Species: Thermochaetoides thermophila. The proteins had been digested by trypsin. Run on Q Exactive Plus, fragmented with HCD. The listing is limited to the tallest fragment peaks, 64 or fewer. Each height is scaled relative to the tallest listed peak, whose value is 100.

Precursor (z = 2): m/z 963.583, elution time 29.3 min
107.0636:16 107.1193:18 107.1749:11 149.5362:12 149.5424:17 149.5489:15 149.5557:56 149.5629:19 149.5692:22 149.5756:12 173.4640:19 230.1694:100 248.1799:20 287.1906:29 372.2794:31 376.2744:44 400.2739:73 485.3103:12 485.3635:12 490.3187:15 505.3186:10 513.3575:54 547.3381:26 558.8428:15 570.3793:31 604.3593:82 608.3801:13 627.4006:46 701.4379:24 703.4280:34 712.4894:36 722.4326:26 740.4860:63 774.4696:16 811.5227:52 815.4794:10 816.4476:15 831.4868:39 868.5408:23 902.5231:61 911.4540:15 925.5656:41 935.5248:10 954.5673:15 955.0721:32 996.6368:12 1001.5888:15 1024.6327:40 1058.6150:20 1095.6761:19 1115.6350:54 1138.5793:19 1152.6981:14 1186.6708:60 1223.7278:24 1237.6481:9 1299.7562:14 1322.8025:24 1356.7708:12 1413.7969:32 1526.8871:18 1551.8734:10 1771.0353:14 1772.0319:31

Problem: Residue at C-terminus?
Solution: K = lysine.

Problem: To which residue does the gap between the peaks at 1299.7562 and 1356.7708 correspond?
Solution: With a residue mass of 57.0215, glycine (G) matches the gap of 57.0146.

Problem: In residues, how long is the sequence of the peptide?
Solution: 18 amino acid residues.

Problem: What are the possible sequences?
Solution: [+229.1629]-GILGGIAGGVAGAVGGNK[+229.1629] - 0.99

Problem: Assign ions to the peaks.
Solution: 376.2744 [y1], 490.3187 [y2], 547.3381 [y3], 604.3593 [y4], 703.4280 [y5], 774.4696 [y6], 831.4868 [y7], 902.5231 [y8], 1001.5888 [y9], 1058.6150 [y10], 1115.6350 [y11], 1186.6708 [y12], 1299.7562 [y13], 1356.7708 [y14], 1413.7969 [y15], 1526.8871 [y16], 287.1906 [b1], 400.2739 [b2], 513.3575 [b3], 570.3793 [b4], 627.4006 [b5], 740.4860 [b6], 811.5227 [b7], 868.5408 [b8], 925.5656 [b9], 1024.6327 [b10], 1095.6761 [b11], 1152.6981 [b12], 1223.7278 [b13], 1322.8025 [b14], 372.2794 [a2], 485.3635 [a3], 712.4894 [a6], 996.6368 [a10], 954.5673 [precursor-H2O^2+], 955.0721 [precursor-NH3^2+], 230.1694 [cleaved tag]